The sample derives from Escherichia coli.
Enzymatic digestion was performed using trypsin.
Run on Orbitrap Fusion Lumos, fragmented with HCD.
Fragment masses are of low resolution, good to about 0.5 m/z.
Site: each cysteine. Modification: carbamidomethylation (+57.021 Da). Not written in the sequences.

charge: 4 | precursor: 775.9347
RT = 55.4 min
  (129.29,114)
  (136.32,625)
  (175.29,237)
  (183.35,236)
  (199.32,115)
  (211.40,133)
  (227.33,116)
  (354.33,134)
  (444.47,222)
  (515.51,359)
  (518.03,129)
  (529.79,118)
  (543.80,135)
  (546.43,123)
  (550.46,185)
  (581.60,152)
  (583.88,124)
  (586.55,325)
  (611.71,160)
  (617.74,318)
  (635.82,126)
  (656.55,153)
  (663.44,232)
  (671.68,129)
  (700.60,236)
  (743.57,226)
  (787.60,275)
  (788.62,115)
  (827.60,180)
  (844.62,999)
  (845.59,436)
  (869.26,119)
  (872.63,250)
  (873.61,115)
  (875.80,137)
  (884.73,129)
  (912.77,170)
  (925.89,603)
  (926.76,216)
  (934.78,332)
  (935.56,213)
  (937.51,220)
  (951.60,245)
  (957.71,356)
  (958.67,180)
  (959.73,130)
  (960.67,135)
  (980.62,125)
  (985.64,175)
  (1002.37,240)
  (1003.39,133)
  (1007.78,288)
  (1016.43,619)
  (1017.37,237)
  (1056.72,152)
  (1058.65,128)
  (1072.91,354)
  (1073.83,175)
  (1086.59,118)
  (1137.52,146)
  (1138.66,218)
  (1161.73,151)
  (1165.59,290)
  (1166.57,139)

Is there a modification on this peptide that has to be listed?
No modifications to list.

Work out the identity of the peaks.
136.32 -> Imm-Y, 175.29 -> y1, 183.35 -> a2, 211.40 -> b2, 444.47 -> y4, 515.51 -> y5, 550.46 -> b5, 586.55 -> y6, 617.74 -> y12 2+, 663.44 -> b6, 700.60 -> y7, 787.60 -> y8, 788.62 -> y8 isotope, 827.60 -> y9-NH3, 844.62 -> y9, 845.59 -> y9 isotope, 925.89 -> b17-H2O 2+, 934.78 -> b17 2+, 957.71 -> y10, 958.67 -> y10 isotope, 960.67 -> b9, 1016.43 -> b18 2+, 1072.91 -> b19 2+

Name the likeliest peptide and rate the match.
IPAHMIIIASHRPDITTYLLGSNAAAVVR
Assignment confidence: 99%
Alternative assignments: none

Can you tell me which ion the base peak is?
Peak at m/z 844.62, assigned y9: the last 9 residues (GSNAAAVVR), charge 1+.